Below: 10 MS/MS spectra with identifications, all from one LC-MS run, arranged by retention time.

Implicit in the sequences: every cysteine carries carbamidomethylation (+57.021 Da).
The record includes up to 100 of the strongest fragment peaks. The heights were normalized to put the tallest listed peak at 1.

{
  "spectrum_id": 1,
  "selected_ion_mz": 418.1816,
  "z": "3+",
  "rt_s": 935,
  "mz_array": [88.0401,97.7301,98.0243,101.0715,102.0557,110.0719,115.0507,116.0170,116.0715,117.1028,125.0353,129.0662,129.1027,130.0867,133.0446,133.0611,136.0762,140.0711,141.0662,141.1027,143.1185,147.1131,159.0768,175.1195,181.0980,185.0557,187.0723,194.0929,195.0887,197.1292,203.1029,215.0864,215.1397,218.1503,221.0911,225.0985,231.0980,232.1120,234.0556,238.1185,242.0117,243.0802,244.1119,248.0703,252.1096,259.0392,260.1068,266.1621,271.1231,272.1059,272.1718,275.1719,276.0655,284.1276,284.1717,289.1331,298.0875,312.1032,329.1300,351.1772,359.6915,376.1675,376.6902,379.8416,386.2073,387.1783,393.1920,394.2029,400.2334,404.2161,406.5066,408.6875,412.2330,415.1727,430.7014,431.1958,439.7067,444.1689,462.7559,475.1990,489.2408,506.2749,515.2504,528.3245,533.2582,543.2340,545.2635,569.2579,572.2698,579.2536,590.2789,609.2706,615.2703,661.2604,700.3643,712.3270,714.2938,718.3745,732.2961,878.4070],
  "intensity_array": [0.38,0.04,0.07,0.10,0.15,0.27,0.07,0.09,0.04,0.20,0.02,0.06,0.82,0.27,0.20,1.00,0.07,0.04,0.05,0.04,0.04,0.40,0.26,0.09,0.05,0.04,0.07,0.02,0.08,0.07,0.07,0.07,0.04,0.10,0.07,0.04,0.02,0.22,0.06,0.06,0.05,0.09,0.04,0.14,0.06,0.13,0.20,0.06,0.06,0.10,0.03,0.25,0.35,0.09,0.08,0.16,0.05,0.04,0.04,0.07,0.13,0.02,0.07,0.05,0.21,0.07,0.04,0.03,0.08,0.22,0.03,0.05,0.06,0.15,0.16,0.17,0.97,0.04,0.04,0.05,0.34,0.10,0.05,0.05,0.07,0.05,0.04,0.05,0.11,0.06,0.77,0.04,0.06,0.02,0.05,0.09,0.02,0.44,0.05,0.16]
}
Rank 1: DCVCKGEEGAK - 99%
Elemental formula: C48H81N15O20S2
Monoisotopic mass: 1251.5224 Da
Intensity explained: 62%
Organism: Mus musculus
Residues the ladder does not order: none
Annotation:
88.0401,a1+
101.0715,int. GA-CO
102.0557,immonium E
129.0662,int. GA
129.1027,y1-H2O+
130.0867,y1-NH3+
133.0446,immonium C(cam)
147.1131,y1+
159.0768,int. GE-CO
187.0723,int. GE
218.1503,y2+
232.1120,int. CV-CO
248.0703,a2+
260.1068,int. CV
275.1719,y3+
276.0655,b2+
289.1331,int. CK
351.1772,y7-NH3++
359.6915,y7++
379.8416,y10+++
386.2073,y4-H2O+
404.2161,y4+
430.7014,y8-H2O++
431.1958,y8-NH3++
439.7067,y8++
475.1990,int. CKGE
489.2408,y9++
515.2504,y5-H2O+
533.2582,y5+
569.2579,y10++
572.2698,y6-H2O+
590.2789,y6+
700.3643,y7-H2O+
718.3745,y7+
878.4070,y8+
Further peaks fit a co-eluting peptide: HGGYQPSDEHK (3+, m/z 418.85): b2+ 195.0887, b3+ 252.1096, y2+ 284.1717, b4+ 415.1727, b5+ 543.2340, y5+ 615.2703, y6+ 712.3270

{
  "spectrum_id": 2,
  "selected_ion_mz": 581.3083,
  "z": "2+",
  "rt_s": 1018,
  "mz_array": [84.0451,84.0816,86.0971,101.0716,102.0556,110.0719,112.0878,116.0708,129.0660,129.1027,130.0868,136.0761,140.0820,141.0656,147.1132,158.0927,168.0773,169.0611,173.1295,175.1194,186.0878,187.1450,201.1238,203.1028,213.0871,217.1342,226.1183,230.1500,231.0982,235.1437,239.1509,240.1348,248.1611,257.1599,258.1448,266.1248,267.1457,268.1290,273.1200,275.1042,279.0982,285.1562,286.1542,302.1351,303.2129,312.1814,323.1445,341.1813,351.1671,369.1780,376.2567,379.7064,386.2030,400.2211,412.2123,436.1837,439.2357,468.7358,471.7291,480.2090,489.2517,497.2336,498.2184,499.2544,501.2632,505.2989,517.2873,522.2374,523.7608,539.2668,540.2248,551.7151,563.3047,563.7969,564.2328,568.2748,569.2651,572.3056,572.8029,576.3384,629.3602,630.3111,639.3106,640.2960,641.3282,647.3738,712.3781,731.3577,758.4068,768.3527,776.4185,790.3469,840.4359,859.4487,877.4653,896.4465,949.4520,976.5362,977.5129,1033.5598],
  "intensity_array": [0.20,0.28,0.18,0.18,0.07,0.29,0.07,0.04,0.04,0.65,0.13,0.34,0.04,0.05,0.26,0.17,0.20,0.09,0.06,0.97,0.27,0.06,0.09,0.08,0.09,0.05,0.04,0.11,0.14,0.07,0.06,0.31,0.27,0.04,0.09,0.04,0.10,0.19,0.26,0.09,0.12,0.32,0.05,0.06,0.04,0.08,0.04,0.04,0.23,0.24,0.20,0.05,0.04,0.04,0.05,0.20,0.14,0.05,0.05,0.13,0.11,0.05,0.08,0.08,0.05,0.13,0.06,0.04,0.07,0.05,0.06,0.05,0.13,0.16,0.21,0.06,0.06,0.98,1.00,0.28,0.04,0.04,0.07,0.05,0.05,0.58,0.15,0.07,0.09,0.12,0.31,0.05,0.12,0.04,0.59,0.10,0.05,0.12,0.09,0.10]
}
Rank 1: QGVTEAAEKTK - 99%
Elemental formula: C48H84N14O19
Monoisotopic mass: 1160.6037 Da
Intensity explained: 65%
Residues the ladder does not order: none
Annotation:
84.0451,immonium E-H2O
84.0816,immonium K-NH3
101.0716,a1+
102.0556,immonium E
129.1027,y1-H2O+
130.0868,y1-NH3+
147.1132,y1+
158.0927,a2+
168.0773,b2-H2O+
169.0611,b2-NH3+
173.1295,int. VT-CO
186.0878,b2+
201.1238,int. VT
203.1028,int. TE-CO
213.0871,int. TE-H2O
230.1500,y2-H2O+
231.0982,int. TE
240.1348,int. EK-H2O
248.1611,y2+
257.1599,a3+
258.1448,int. EK
267.1457,b3-H2O+
268.1290,b3-NH3+
285.1562,b3+
302.1351,int. TEA
369.1780,b4-NH3+
376.2567,y3+
379.7064,y7-H2O++
386.2030,b4+
400.2211,int. AAEK
439.2357,y8++
497.2336,b5-H2O+
498.2184,b5-NH3+
499.2544,b10-H2O++
505.2989,y4+
568.2748,b6-H2O+
572.3056,precursor-H2O++
572.8029,precursor-NH3++
576.3384,y5+
629.3602,y6-H2O+
639.3106,b7-H2O+
640.2960,b7-NH3+
647.3738,y6+
758.4068,y7-H2O+
768.3527,b8-H2O+
776.4185,y7+
859.4487,y8-H2O+
877.4653,y8+
896.4465,b9-H2O+
976.5362,y9+
1033.5598,y10+

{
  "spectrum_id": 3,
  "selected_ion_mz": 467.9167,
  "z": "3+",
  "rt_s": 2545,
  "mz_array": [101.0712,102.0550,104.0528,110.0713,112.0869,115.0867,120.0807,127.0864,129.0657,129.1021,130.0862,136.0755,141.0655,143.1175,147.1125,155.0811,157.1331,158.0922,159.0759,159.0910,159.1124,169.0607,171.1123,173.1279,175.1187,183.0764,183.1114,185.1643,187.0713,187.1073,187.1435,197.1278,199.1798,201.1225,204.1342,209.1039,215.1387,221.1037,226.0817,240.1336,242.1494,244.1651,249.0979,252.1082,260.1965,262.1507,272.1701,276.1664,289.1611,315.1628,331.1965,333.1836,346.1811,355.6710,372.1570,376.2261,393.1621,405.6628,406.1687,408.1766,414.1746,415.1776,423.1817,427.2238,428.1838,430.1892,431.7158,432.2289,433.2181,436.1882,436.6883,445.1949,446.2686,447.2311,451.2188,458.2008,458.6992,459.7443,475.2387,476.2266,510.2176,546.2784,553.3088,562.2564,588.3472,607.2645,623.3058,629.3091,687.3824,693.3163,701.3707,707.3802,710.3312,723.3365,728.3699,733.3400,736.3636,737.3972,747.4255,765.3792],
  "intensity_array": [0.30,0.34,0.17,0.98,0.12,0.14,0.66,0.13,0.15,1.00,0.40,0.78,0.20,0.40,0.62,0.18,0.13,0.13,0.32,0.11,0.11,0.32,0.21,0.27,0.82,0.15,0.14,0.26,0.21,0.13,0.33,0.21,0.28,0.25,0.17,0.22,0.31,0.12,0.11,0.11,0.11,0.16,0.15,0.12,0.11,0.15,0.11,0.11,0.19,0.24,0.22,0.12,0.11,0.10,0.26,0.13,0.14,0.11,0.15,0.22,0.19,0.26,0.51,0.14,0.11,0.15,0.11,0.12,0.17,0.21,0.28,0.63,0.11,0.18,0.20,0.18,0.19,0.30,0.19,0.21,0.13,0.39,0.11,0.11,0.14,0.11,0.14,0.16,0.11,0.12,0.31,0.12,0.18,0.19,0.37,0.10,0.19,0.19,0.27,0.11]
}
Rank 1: TLKETQPWSSPK - 90%
Elemental formula: C63H100N16O20
Monoisotopic mass: 1400.7300 Da
Intensity explained: 19%
Organism: Mus musculus
Residues the ladder does not order: T1-L2, K3-S9
Annotation:
101.0712,immonium Q
102.0550,immonium E
129.1021,y1-H2O+
130.0862,y1-NH3+
147.1125,y1+
159.0910,immonium W
187.1435,a2+
197.1278,b2-H2O+
215.1387,b2+
244.1651,y2+
331.1965,y3+
701.3707,precursor++

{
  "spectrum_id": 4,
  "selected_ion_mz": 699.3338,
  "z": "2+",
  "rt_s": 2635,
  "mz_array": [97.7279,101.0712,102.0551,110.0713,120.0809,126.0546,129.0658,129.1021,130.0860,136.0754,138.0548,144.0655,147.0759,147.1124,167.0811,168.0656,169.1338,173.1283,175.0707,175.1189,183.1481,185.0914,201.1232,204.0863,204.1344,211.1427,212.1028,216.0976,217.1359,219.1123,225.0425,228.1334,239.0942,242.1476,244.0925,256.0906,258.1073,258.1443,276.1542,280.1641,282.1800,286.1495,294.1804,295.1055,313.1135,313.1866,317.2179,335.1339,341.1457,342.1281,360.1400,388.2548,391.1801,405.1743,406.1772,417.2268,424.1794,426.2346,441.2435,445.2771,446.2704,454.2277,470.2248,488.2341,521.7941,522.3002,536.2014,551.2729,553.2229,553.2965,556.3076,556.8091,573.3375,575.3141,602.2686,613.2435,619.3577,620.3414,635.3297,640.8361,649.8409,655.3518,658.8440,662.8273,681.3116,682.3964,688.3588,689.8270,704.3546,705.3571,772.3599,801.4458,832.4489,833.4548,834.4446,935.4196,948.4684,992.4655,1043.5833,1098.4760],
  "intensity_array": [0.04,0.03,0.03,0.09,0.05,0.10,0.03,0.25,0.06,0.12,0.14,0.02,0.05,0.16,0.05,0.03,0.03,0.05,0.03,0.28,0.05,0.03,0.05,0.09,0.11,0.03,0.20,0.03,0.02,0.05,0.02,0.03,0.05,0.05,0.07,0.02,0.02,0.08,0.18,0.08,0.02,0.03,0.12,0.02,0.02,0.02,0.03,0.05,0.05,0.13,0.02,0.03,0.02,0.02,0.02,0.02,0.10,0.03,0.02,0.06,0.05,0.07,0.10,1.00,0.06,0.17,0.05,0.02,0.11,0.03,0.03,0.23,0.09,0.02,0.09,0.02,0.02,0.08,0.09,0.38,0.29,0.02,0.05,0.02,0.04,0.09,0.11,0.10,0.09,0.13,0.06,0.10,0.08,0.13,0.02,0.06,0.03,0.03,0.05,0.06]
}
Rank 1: SSSSTM[Oxidation]LDGAGALGK - 90%
Elemental formula: C55H96N16O24S
Monoisotopic mass: 1396.6504 Da
Intensity explained: 15%
Organism: Mus musculus
Residues the ladder does not order: S3-T5, G9-A10
Annotation:
129.1021,y1-H2O+
130.0860,y1-NH3+
147.0759,a2+
147.1124,y1+
175.0707,b2+
204.1344,y2+
244.0925,b3-H2O+
317.2179,y3+
388.2548,y4+
445.2771,y5+
556.3076,y7-NH3+
573.3375,y7+
688.3588,y8+
801.4458,y9+
948.4684,y10+

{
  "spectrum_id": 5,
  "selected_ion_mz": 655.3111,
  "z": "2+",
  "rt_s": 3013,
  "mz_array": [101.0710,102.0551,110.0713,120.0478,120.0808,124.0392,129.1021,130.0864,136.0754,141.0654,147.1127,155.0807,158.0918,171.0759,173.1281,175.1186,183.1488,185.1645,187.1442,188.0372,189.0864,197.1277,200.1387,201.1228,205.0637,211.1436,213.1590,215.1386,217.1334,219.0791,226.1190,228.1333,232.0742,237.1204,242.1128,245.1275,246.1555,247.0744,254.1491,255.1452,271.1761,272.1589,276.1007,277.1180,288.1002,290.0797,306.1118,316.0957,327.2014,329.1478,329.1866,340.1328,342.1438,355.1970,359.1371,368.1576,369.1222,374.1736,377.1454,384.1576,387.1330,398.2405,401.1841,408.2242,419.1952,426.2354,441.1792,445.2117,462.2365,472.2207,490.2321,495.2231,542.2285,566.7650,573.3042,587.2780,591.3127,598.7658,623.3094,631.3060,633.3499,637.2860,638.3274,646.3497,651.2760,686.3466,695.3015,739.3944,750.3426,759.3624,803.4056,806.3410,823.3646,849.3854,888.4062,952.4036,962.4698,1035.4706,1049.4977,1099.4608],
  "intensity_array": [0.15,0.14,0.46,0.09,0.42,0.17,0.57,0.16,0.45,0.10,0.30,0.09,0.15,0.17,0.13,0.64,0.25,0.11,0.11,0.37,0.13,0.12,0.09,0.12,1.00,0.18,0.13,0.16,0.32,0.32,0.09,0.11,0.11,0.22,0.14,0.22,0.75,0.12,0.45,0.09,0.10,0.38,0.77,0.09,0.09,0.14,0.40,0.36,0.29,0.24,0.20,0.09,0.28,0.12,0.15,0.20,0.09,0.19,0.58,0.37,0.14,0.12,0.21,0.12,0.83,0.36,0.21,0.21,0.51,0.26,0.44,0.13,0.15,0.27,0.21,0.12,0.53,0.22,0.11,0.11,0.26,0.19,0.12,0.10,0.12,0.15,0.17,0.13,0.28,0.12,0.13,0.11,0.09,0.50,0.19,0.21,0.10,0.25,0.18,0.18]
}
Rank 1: LPFEQAESNM[Oxidation]K - 90%
Elemental formula: C56H88N14O20S
Monoisotopic mass: 1308.6020 Da
Intensity explained: 18%
Organism: Mus musculus
Residues the ladder does not order: S8-M10
Annotation:
101.0710,immonium Q
102.0551,immonium E
120.0808,immonium F
129.1021,y1-H2O+
130.0864,y1-NH3+
147.1127,y1+
183.1488,a2+
211.1436,b2+
277.1180,y2-NH3+
495.2231,y4+
566.7650,y10-CH4SO++
598.7658,y10++
623.3094,precursor-CH4SO++
631.3060,y6-CH4SO+
686.3466,b6+
695.3015,y6+
759.3624,y7-CH4SO+
806.3410,y7-NH3+
823.3646,y7+
888.4062,y8-CH4SO+
952.4036,y8+
1035.4706,y9-CH4SO+

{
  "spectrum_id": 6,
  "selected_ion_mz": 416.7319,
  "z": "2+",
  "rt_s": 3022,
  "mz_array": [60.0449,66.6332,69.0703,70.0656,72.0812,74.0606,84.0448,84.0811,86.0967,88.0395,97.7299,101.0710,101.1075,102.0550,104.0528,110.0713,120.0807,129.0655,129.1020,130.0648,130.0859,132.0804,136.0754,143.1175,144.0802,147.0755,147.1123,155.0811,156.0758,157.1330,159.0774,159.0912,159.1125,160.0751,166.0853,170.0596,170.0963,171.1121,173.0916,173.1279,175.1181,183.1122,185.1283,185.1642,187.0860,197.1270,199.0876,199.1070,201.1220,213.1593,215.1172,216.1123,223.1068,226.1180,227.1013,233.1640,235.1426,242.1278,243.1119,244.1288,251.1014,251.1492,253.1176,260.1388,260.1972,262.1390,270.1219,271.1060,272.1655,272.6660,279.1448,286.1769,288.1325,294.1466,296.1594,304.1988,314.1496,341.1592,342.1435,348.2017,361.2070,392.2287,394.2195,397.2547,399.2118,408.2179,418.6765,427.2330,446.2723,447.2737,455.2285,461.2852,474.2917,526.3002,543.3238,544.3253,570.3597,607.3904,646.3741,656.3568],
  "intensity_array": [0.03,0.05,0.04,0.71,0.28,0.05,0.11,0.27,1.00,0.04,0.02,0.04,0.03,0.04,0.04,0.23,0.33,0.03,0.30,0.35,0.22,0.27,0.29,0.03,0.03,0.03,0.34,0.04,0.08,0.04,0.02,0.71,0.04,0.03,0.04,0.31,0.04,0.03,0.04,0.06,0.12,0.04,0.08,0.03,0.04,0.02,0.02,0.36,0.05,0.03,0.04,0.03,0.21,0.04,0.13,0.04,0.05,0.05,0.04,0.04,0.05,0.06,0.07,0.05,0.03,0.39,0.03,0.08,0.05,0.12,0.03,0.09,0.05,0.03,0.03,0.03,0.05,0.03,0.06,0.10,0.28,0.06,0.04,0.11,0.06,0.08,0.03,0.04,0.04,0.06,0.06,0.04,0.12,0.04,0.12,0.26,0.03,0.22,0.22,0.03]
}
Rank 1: WTAIVDK - 99%
Elemental formula: C39H61N9O11
Monoisotopic mass: 831.4491 Da
Intensity explained: 40%
Organism: Mus musculus
Residues the ladder does not order: none
Annotation:
72.0812,immonium V
74.0606,immonium T
84.0811,immonium K-NH3
86.0967,immonium L/I
88.0395,immonium D
101.1075,immonium K
129.1020,y1-H2O+
130.0859,y1-NH3+
147.1123,y1+
159.0912,immonium W
244.1288,y2-H2O+
260.1388,a2+
262.1390,y2+
270.1219,b2-H2O+
286.1769,int. TAI
288.1325,b2+
341.1592,b3-H2O+
361.2070,y3+
408.2179,precursor-NH3++
474.2917,y4+
646.3741,y6+

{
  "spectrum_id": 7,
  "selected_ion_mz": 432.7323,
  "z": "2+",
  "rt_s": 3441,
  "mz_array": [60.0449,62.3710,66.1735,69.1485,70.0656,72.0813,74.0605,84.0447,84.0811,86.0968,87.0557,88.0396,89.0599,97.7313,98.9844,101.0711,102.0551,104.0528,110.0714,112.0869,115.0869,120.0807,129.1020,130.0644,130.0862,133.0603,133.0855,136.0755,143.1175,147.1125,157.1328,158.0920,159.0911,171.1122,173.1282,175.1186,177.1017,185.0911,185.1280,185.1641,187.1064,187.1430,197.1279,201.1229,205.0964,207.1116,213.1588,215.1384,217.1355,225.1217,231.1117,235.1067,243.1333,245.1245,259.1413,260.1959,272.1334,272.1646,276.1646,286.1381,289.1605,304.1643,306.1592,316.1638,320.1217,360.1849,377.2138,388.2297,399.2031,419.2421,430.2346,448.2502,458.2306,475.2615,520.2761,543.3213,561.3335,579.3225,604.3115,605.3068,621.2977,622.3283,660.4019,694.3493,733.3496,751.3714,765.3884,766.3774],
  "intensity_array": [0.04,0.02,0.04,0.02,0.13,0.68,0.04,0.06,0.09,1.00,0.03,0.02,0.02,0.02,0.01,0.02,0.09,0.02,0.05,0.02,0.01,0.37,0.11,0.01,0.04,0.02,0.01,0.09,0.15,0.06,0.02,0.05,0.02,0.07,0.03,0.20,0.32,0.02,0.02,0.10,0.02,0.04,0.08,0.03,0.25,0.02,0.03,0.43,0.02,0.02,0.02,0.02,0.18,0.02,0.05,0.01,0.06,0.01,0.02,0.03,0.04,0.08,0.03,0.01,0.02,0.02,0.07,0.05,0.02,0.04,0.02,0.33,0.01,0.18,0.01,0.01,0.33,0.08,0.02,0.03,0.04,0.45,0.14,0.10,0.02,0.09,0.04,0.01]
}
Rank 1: LEFSVNR - 99%
Elemental formula: C38H61N11O12
Monoisotopic mass: 863.4501 Da
Intensity explained: 53%
Residues the ladder does not order: none
Annotation:
60.0449,immonium S
72.0813,immonium V
84.0447,immonium E-H2O
86.0968,immonium L/I
87.0557,immonium N
102.0551,immonium E
112.0869,immonium R-NH3
120.0807,immonium F
158.0920,y1-NH3+
175.1186,y1+
187.1064,int. SV
207.1116,int. FS-CO
215.1384,a2+
225.1217,b2-H2O+
235.1067,int. FS
243.1333,b2+
272.1334,y2-NH3+
289.1605,y2+
388.2297,y3+
458.2306,y4-NH3+
475.2615,y4+
605.3068,y5-NH3+
622.3283,y5+
751.3714,y6+
Further peaks fit a co-eluting peptide: GFVIATTR (2+, m/z 432.75): b2+ 205.0964, y2+ 276.1646, b3+ 304.1643, y3+ 377.2138, y4+ 448.2502, y5+ 561.3335, y6+ 660.4019

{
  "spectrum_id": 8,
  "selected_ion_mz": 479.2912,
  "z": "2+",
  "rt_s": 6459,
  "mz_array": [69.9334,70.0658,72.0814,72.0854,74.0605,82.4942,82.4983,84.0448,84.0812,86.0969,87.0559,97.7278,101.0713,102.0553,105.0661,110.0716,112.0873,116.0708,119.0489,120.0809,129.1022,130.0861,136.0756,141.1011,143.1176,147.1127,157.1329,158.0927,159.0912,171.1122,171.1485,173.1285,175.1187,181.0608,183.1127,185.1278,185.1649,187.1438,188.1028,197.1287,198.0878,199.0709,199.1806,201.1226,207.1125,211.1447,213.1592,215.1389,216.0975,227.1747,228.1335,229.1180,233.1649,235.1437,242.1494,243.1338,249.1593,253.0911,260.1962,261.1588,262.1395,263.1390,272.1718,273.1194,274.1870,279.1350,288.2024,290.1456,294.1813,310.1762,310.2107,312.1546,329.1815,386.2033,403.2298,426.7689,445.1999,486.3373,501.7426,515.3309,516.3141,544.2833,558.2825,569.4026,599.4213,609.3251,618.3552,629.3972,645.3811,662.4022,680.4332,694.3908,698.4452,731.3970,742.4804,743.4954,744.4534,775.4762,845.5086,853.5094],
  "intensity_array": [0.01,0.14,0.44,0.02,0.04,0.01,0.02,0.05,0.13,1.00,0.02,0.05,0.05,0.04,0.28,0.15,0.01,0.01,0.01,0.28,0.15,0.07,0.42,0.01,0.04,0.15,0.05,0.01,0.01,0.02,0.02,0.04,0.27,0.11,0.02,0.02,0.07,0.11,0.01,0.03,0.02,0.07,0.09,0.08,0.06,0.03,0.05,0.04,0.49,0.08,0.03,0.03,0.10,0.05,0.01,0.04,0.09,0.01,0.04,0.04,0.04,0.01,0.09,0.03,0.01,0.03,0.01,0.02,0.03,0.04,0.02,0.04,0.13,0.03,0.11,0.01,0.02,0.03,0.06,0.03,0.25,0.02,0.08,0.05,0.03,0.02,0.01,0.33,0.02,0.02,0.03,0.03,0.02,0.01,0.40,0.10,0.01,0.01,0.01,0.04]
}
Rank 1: SQLLILDR - 90%; alternatively SQLLIIDR - 5%
Elemental formula: C42H76N12O13
Monoisotopic mass: 956.5655 Da
Intensity explained: 45%
Residues the ladder does not order: S1-Q2
Annotation for the leading candidate:
84.0448,immonium Q-NH3
86.0969,immonium L/I
101.0713,immonium Q
112.0873,immonium R-NH3
158.0927,y1-NH3+
175.1187,y1+
188.1028,a2+
198.0878,b2-H2O+
199.0709,b2-NH3+
199.1806,int. LL-CO
201.1226,int. LD-CO
216.0975,b2+
227.1747,int. LL
229.1180,int. LD
242.1494,int. QL
273.1194,y2-NH3+
290.1456,y2+
312.1546,b3-NH3+
329.1815,b3+
386.2033,y3-NH3+
403.2298,y3+
426.7689,y7-H2O++
516.3141,y4+
629.3972,y5+
742.4804,y6+
853.5094,y7-NH3+

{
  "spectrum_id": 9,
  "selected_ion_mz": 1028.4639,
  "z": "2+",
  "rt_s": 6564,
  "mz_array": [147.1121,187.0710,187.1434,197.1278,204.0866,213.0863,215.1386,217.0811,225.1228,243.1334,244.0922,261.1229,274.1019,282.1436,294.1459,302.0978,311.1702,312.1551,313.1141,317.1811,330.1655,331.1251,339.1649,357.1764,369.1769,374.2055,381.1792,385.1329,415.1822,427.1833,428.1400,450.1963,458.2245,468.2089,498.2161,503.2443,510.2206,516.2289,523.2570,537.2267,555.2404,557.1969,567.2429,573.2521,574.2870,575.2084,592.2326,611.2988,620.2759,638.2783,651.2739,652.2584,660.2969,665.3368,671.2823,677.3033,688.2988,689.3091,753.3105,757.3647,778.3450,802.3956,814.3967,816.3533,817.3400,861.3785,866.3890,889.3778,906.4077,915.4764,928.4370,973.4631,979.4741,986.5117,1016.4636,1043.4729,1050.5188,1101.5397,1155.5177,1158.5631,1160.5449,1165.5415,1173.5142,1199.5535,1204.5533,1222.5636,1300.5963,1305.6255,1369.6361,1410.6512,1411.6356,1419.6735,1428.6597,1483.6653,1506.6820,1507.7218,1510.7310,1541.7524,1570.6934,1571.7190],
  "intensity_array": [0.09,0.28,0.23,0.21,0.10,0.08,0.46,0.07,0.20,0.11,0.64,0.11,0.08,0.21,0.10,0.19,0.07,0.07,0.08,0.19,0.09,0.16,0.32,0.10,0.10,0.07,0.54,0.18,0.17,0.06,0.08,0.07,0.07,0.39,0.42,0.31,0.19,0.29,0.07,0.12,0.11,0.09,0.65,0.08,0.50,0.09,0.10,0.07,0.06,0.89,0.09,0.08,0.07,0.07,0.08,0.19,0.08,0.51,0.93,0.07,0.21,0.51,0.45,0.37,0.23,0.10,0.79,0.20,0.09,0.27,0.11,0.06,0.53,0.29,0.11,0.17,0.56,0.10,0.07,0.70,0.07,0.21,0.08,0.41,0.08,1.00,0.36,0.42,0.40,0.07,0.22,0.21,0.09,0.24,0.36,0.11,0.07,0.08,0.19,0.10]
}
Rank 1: ELGGESNFGDALLDAGESM[Oxidation]K - 99%
Elemental formula: C85H134N22O35S
Monoisotopic mass: 2054.9103 Da
Intensity explained: 65%
Organism: Mus musculus
Residues the ladder does not order: E1-L2
Annotation:
147.1121,y1+
187.0710,int. GE
215.1386,a2+
217.0811,int. ES
225.1228,b2-H2O+
243.1334,b2+
244.0922,int. GGE
274.1019,int. GES
282.1436,b3-H2O+
294.1459,y2+
313.1141,int. ESN-H2O
317.1811,y3-CH4SO+
331.1251,int. ESN
339.1649,b4-H2O+
357.1764,b4+
381.1792,y3+
468.2089,b5-H2O+
503.2443,y5-CH4SO+
510.2206,y4+
555.2404,b6-H2O+
567.2429,y5+
573.2521,b6+
620.2759,y6-H2O+
638.2783,y6+
689.3091,y7-CH4SO+
753.3105,y7+
802.3956,y8-CH4SO+
816.3533,b8-H2O+
817.3400,b8-NH3+
866.3890,y8+
915.4764,y9-CH4SO+
979.4741,y9+
986.5117,y10-CH4SO+
1050.5188,y10+
1101.5397,y11-CH4SO+
1158.5631,y12-CH4SO+
1165.5415,y11+
1173.5142,b12-NH3+
1204.5533,y12-H2O+
1222.5636,y12+
1305.6255,y13-CH4SO+
1369.6361,y13+
1419.6735,y14-CH4SO+
1483.6653,y14+
1570.6934,y15+

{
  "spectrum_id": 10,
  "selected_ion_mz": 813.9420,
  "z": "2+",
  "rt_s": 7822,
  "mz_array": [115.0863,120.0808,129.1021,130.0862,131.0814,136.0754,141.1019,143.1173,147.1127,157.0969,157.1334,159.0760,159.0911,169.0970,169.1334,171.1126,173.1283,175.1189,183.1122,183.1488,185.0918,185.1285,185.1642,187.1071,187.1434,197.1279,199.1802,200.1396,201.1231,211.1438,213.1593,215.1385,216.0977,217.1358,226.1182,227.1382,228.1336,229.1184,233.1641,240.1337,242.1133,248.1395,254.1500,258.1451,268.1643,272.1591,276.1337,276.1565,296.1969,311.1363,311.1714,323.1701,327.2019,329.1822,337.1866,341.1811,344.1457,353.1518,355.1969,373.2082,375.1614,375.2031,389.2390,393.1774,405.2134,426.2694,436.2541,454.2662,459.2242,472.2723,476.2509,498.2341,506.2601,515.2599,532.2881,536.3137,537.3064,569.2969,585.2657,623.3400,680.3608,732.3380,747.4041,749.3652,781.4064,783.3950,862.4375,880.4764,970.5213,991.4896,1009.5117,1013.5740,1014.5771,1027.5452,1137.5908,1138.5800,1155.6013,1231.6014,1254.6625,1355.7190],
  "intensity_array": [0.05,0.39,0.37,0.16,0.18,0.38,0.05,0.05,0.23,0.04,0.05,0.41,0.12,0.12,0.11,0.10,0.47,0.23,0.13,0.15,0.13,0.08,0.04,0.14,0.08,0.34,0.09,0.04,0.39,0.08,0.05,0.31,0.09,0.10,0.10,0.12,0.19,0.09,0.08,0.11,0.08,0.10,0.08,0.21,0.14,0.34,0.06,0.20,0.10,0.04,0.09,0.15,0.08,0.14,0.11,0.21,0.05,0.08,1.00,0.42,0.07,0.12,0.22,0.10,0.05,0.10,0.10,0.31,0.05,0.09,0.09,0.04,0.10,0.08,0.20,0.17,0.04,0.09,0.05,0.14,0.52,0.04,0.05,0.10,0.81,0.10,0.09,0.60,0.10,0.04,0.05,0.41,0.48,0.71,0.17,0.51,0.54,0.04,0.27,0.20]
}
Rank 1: SALTVQFVTGSFIEK - 99%
Elemental formula: C75H119N17O23
Monoisotopic mass: 1625.8665 Da
Intensity explained: 66%
Organism: Mus musculus
Residues the ladder does not order: S1-A2, S11-F12
Annotation:
120.0808,immonium F
129.1021,y1-H2O+
130.0862,y1-NH3+
131.0814,a2+
147.1127,y1+
157.1334,int. AL-CO
159.0760,b2+
173.1283,int. TV-CO
183.1122,int. TV-H2O
185.1285,int. AL
187.1434,int. LT-CO
197.1279,int. LT-H2O
200.1396,int. VQ-CO
201.1231,int. TV
215.1385,int. LT
228.1336,int. VQ
248.1395,int. QF-CO
254.1500,b3-H2O+
258.1451,y2-H2O+
272.1591,b3+
276.1337,int. QF
276.1565,y2+
311.1714,int. TVQ-H2O
329.1822,int. TVQ
355.1969,b4-H2O+
373.2082,b4+
375.2031,int. VQF
389.2390,y3+
393.1774,int. TGSF
405.2134,int. FVTG
454.2662,b5-H2O+
472.2723,b5+
476.2509,int. TVQF
569.2969,y10-H2O++
623.3400,y5+
680.3608,y6+
747.4041,b7+
781.4064,y7+
880.4764,y8+
1027.5452,y9+
1137.5908,y10-H2O+
1138.5800,y10-NH3+
1155.6013,y10+
1254.6625,y11+
1355.7190,y12+

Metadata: This sample is of Mus musculus origin. Conditions of this sample: material: whole brain; genotype: wild type (Grb2 fl/fl control). Protease: trypsin. These are HCD spectra acquired on Q Exactive Plus.